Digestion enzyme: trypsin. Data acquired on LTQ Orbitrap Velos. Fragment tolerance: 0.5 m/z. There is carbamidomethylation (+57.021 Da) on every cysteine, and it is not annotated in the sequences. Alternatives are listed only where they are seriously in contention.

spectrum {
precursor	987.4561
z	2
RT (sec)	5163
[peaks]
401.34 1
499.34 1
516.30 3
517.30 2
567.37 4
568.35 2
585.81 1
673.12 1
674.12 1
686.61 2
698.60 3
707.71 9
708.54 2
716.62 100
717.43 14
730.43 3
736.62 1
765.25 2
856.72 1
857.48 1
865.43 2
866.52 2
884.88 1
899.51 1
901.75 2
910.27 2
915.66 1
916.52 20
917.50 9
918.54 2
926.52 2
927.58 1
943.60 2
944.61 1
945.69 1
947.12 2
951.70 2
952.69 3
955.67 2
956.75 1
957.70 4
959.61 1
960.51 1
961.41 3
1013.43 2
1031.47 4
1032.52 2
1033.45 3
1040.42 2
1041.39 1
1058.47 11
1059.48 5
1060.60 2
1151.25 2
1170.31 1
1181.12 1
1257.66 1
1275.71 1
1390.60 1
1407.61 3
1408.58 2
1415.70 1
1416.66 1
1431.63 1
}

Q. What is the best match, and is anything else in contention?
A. GPSWDPFRDWYPAHSR
How sure: high

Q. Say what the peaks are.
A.
- 516.30: y8²⁺
- 567.37: y5
- 568.35: y5 13C
- 707.71: y11-H2O²⁺
- 716.62: y11²⁺
- 730.43: y6
- 916.52: y7
- 917.50: y7 13C
- 1031.47: y8
- 1032.52: y8 13C
- 1058.47: b9
- 1059.48: b9 13C
- 1407.61: b11
- 1408.58: b11 13C

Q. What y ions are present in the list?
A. y5, y6, y7, y8 and y11.

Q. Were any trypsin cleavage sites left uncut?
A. 1, after R8.